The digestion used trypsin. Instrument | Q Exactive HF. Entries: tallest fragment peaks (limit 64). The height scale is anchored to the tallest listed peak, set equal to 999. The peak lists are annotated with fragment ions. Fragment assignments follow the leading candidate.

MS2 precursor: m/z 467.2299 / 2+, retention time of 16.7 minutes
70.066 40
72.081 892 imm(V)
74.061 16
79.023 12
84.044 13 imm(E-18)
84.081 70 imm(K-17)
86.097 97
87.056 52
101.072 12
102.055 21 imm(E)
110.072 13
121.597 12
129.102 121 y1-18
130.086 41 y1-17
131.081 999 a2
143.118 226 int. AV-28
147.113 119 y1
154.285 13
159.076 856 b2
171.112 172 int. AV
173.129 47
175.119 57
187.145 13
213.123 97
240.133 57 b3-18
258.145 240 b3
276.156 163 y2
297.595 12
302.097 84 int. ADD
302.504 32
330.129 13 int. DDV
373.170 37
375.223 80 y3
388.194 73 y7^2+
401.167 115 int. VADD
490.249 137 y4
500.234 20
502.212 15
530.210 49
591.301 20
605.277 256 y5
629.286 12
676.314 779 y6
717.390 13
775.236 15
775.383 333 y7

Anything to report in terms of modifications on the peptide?
No, none.

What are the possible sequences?
SAVADDVEK
Confidence in the match: 99%

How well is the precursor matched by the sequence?
The calculated m/z equals 467.2298; accordingly, the error equals +0.2 ppm.

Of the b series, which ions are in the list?
b2 and b3.